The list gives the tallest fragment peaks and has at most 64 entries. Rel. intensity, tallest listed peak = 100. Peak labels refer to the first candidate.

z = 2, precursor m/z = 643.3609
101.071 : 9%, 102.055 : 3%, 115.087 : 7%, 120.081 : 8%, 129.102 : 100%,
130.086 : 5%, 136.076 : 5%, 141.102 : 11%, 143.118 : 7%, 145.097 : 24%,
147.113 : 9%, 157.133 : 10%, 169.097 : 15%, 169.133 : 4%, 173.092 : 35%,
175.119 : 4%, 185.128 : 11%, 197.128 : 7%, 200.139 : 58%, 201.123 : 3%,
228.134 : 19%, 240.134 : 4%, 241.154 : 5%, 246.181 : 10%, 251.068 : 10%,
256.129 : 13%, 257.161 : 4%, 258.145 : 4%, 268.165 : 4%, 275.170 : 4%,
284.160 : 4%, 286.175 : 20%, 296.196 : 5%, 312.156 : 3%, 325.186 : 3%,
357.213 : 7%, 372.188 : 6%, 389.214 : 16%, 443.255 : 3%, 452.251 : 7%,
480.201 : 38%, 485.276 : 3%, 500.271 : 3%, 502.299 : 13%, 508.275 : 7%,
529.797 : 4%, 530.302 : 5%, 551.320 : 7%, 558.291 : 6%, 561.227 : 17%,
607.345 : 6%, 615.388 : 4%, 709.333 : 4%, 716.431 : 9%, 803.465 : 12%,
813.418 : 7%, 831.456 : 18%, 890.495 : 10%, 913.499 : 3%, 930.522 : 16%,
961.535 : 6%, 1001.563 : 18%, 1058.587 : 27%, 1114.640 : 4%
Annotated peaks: 147.11 is y1 +K; 246.18 is y2 +V; 508.28 is y4 +FD; 607.35 is y5 +V; 803.47 is y7 +PV; 890.50 is y8 +S; 961.54 is y9 +A; 1058.59 is y10 +P; 529.80 is y10²⁺; 228.13 is b2 +[+57.0215]-VA; 325.19 is b3 +P; 130.09 is y1-NH3; 129.10 is a1; 200.14 is a2; 240.13 is internal-APA; 256.13 is internal-PAS; 284.16 is internal-SPV; 296.20 is internal-PVV; 452.25 is internal-PASPV; 551.32 is internal-PASPVV; 558.29 is internal-PVVFD; 120.08 is Imm-F; 530.30 is y10²⁺ 13C
Best match: [+57.0215]-VAPASPVVFDVK
ID confidence: 0.70
Runners-up: anything else, probability 0.30
Observed mass: 1284.707 Da

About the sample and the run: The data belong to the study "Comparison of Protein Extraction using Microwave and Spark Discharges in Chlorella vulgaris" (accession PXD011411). Species: Chlorella vulgaris. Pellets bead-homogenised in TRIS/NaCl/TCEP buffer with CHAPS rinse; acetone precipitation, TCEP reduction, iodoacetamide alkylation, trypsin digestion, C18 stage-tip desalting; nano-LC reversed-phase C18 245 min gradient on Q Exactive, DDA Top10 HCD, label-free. Conditions of this sample: material: whole cells; treatment: spark discharge; extract: pellet; time: directly processed. The peptides come from proteins digested with trypsin. Spectra were recorded on Q Exactive using HCD fragmentation.